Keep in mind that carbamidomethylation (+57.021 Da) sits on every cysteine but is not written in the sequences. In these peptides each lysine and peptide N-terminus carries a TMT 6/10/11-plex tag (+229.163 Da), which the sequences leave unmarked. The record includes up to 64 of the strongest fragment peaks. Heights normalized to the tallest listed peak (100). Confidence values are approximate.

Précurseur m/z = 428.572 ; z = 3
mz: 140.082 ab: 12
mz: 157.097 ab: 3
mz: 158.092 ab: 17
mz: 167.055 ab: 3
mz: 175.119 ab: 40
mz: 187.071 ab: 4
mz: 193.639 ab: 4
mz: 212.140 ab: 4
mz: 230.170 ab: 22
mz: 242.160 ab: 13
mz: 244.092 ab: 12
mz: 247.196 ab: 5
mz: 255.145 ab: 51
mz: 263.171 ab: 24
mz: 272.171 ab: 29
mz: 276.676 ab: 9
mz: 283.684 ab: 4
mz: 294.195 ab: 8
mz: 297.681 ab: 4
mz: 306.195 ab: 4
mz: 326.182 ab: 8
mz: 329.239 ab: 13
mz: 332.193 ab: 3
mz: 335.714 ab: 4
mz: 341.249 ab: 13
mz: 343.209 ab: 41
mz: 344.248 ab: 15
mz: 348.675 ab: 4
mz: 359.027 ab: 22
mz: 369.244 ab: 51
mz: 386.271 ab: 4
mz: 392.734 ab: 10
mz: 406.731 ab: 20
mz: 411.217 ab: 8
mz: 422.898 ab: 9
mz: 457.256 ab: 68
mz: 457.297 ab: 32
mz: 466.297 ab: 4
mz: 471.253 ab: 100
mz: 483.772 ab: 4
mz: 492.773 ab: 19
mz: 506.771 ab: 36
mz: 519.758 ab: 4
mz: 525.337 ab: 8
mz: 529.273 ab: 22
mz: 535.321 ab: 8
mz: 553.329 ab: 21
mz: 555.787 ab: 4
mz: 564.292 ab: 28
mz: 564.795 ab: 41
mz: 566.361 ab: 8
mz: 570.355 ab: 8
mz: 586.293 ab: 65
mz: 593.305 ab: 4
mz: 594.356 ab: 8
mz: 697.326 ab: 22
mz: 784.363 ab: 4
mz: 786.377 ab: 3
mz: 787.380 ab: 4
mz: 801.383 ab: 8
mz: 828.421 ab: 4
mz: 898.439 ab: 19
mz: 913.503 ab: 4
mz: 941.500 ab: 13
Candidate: RPSQGGEAPR 0.99
Mods: only the fixed ones; Monoisotopic mass: 1282.6945 Da; Share of listed intensity explained: 56%; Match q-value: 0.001; Protein match: Fibronectin (FN1, P02751); Measured neutral mass: 1282.694 Da; Order not fixed by the main ion series: none
Marked peaks:
471.253: b7^2
586.293: y6
255.145: y2-17
343.209: y3
175.119: y1
506.771: b8^2
272.171: y2
230.170: tag ion
697.326: y7-17
529.273: y5
553.329: b3-17
406.731: b6^2
898.439: y9
158.092: y1-17
941.500: b7
244.092: int GGE
422.898: parent-17^3
276.676: b3-18^2
326.182: y3-17
801.383: y8
570.355: b3
466.297: b2-17
913.503: a7
348.675: y7-18^2
784.363: y8-17
187.071: int GE
193.639: b1^2
386.271: b1

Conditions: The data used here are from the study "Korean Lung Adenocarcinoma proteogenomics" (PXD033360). organism=Homo sapiens. Conditions of this sample: material: lung tissue; clinical group: never-smoker lung adenocarcinoma without EGFR or ALK alteration; extract: tryptic peptides, high-pH reversed-phase fraction, global proteome; fraction: 16. The peptides result from digestion with trypsin. Mass spectrometer Q Exactive, fragmentation HCD.